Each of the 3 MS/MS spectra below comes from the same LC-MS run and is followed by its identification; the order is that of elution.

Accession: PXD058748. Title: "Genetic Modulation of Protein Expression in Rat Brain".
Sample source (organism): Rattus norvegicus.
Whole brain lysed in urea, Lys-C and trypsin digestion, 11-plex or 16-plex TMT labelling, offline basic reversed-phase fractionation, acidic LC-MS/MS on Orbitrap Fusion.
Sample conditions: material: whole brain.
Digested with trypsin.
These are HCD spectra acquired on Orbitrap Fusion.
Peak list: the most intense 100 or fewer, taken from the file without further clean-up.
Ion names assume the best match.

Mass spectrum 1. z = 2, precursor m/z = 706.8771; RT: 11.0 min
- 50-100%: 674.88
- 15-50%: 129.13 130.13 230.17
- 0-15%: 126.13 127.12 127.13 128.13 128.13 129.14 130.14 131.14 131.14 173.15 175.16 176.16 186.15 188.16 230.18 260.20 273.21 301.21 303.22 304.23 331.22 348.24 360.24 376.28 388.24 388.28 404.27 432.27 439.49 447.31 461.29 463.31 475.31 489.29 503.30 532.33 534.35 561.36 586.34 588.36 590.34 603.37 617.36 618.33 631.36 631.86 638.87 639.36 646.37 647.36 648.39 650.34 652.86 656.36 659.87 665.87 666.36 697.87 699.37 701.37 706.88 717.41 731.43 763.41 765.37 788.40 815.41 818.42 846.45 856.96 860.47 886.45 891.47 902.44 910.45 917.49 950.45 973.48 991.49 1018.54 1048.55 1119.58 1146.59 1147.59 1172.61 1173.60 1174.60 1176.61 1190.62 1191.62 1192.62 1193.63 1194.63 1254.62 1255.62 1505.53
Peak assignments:
- y1 +K(+229.16), 376.28
- y2 +A, 447.31
- y3 +N, 561.36
- y4 +S, 648.39
- b1 +(+229.16)-A, 301.21
- b2 +S, 388.24
- b3 +T, 489.29
- b4 +E, 618.33
- b5 +M(+15.99), 765.37
- y4-NH3, 631.36
- y5-CH4SO, 731.43
- y6-CH4SO, 860.47
- y8-CH4SO, 1048.55
- b5-CH4SO, 701.37
- b6-CH4SO, 788.40
- b7-CH4SO, 902.44
- b8-CH4SO, 973.48
- a1, 273.21
- a2, 360.24
- a3, 461.29
- a4, 590.34
- precursor-CH4SO²⁺, 674.88
- precursor-H2O²⁺, 697.87
- precursor²⁺, 706.88
- whole tag, 230.17
- tag reporter, 126.13
- tag reporter, 127.12
- tag reporter, 127.13
- tag reporter, 128.13
- tag reporter, 128.13
- tag reporter, 129.13
- tag reporter, 129.14
- tag reporter, 130.13
- tag reporter, 130.14
- tag reporter, 131.14
- tag reporter, 131.14
What it could be: {"(+229.16)-ASTEM(+15.99)SNAK(+229.16)": "90%"}
Modified residues: a TMT 6/10/11-plex tag on the N-terminus, oxidation on M5 and a TMT 6/10/11-plex tag on K9; Backbone bonds with an ion: 8 of 8

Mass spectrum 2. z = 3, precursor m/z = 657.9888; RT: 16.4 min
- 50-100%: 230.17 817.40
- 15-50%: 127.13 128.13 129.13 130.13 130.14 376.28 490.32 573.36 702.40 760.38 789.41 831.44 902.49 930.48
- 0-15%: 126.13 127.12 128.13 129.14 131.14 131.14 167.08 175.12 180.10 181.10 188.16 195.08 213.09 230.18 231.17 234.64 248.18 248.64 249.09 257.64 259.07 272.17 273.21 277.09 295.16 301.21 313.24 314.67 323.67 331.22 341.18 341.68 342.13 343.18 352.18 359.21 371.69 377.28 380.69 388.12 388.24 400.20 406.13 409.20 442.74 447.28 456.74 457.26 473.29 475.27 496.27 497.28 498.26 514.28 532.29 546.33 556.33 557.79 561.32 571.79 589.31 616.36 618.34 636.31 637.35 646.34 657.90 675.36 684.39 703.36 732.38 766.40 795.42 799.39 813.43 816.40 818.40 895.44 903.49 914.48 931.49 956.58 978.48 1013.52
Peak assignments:
- y1 +K(+229.16), 376.28
- y2 +N, 490.32
- y3 +M(+15.99), 637.35
- y4 +E, 766.40
- y5 +E, 895.44
- b1 +(+229.16)-A, 301.21
- b2 +S, 388.24
- b3 +S, 475.27
- b4 +G, 532.29
- b5 +G, 589.31
- b6 +G, 646.34
- b7 +G, 703.36
- b8 +G, 760.38
- b9 +G, 817.40
- b10 +L, 930.48
- y2-NH3, 473.29
- y3-CH4SO, 573.36
- y4-CH4SO, 702.40
- y5-CH4SO, 831.44
- y6-CH4SO, 978.48
- b3-H2O, 457.26
- b4-H2O, 514.28
- b9-H2O, 799.39
- b11-CH4SO, 1013.52
- a1, 273.21
- a3, 447.28
- a5, 561.32
- a6, 618.34
- a7, 675.36
- a8, 732.38
- a9, 789.41
- a10, 902.49
- int. M(+15.99)E-CO, 249.09
- int. M(+15.99)E-H2O, 259.07
- int. M(+15.99)E, 277.09
- int. M(+15.99)EE-H2O, 388.12
- int. M(+15.99)EE, 406.13
- whole tag, 230.17
- tag reporter, 126.13
- tag reporter, 127.12
- tag reporter, 127.13
- tag reporter, 128.13
- tag reporter, 128.13
- tag reporter, 129.13
- tag reporter, 129.14
- tag reporter, 130.13
- tag reporter, 130.14
- tag reporter, 131.14
- tag reporter, 131.14
- whole tag+i, 231.17
- y1+i, 377.28
- b9+i, 818.40
- a10+i, 903.49
- b10+i, 931.49
What it could be: {"(+229.16)-ASSGGGGGGLM(+15.99)EEM(+15.99)NK(+229.16)": "99%"}
Modified residues: a TMT 6/10/11-plex tag on the N-terminus, oxidation on M11, oxidation on M14 and a TMT 6/10/11-plex tag on K16; Backbone bonds with an ion: 15 of 15

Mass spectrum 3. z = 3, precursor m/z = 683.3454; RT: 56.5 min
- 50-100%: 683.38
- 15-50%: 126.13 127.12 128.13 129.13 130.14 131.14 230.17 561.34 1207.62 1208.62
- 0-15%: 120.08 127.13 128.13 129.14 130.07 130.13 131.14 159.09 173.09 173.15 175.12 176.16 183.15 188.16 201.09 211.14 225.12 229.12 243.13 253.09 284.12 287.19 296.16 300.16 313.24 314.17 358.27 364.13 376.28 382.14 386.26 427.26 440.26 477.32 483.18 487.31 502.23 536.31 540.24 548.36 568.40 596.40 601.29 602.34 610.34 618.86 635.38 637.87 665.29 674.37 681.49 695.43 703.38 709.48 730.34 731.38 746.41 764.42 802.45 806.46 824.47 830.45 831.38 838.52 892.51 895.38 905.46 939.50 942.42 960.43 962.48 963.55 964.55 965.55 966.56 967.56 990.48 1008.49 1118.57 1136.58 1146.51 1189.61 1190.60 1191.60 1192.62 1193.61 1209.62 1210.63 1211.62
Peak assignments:
- y1 +R, 175.12
- y5, 665.29
- y7 +TE, 895.38
- b1 +(+229.16)-G, 287.19
- b2 +V, 386.26
- b4 +PL, 596.40
- b5 +L, 709.48
- b6 +E, 838.52
- y4-CH4SO, 502.23
- y5-CH4SO, 601.29
- y6-CH4SO, 730.34
- y7-CH4SO, 831.38
- y8-CH4SO, 960.43
- y9-CH4SO, 1146.51
- a2, 358.27
- a4, 568.40
- a5, 681.49
- W immonium, 159.09
- whole tag, 230.17
- tag reporter, 126.13
- tag reporter, 127.12
- tag reporter, 127.13
- tag reporter, 128.13
- tag reporter, 128.13
- tag reporter, 129.13
- tag reporter, 129.14
- tag reporter, 130.13
- tag reporter, 130.14
- tag reporter, 131.14
- tag reporter, 131.14
What it could be: {"(+229.16)-GVPLLEWETEVEM(+15.99)DR": "90%"}
Modified residues: a TMT 6/10/11-plex tag on the N-terminus and oxidation on M13; Backbone bonds with an ion: 8 of 14